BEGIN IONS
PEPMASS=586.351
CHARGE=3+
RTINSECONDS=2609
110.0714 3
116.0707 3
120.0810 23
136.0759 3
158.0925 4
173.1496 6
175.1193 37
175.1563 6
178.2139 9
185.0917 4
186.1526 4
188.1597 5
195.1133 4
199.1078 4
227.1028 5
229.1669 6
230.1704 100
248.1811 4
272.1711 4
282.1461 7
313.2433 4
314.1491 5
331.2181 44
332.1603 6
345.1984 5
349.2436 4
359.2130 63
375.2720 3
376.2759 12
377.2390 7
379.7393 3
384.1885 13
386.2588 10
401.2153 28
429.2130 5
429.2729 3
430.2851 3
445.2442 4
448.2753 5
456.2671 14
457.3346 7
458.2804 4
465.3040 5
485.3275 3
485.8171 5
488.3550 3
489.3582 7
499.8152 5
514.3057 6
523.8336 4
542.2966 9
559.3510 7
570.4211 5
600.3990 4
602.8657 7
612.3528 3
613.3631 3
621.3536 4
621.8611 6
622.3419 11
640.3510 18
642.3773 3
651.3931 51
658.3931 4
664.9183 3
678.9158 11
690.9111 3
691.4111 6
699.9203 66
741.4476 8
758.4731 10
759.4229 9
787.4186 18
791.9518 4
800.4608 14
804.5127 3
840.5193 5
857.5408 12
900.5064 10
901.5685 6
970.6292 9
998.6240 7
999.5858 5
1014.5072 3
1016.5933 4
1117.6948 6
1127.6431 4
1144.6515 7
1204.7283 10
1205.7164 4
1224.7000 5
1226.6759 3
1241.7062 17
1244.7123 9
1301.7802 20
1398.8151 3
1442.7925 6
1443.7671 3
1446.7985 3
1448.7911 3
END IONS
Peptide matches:
#1 [TMT6plex]-EPPSFLVK[TMT6plex]PER (99%)
Explained intensity: 72%; Cleavages seen: 9 of 10; From protein: Titin (Ttn, A2ASS6); Position in protein: 6216-6226; Taxon: Mus musculus; Observed mass: 1756.031 Da; Order not fixed by the main ion series: P9-E10
Peak labels: 230.1704 cleaved tag | 699.9203 y10^2+ | 359.2130 b1 | 651.3931 y9^2+ | 331.2181 a1 | 175.1193 y1 | 401.2153 y3 | 120.0810 imm(F) | 1301.7802 y9 | 787.4186 b5 | 640.3510 b4 | 456.2671 b2 | 384.1885 y3-NH3 | 857.5408 y5 | 622.3419 b4-H2O | 678.9158 b8^2+ | 1204.7283 y8 | 900.5064 b6 | 758.4731 y4 | 970.6292 y6 | 759.4229 a5 | 542.2966 internal PPSFL | 741.4476 y4-NH3 | 602.8657 y8^2+ | 457.3346 internal VK[TMT6plex] | 282.1461 internal PPS | 559.3510 y7^2+ | 901.5685 internal PSFLVK[TMT6plex] | 1117.6948 y7 | 691.4111 y10-NH3^2+ | 332.1603 internal PSF | 570.4211 internal LVK[TMT6plex] | 485.8171 y6^2+ | 227.1028 internal PE | 429.2130 internal PPSF | 314.1491 internal PSF-H2O | 840.5193 y5-NH3 | 199.1078 internal PE-CO | 185.0917 internal PS | 195.1133 internal PP | 445.2442 internal PSFL | 158.0925 y1-NH3 | 690.9111 y10-H2O^2+ | 612.3528 a4 | 379.7393 y4^2+ | 429.2729 y5^2+

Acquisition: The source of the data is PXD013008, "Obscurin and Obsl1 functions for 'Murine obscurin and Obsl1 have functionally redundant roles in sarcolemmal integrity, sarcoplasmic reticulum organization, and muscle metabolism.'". The analysed material came from Mus musculus. Experimental condition: run type: fraction series; material: soleus muscle. Digestion enzyme: trypsin. Spectra were acquired by HCD fragmentation; the instrument was LTQ Orbitrap Elite.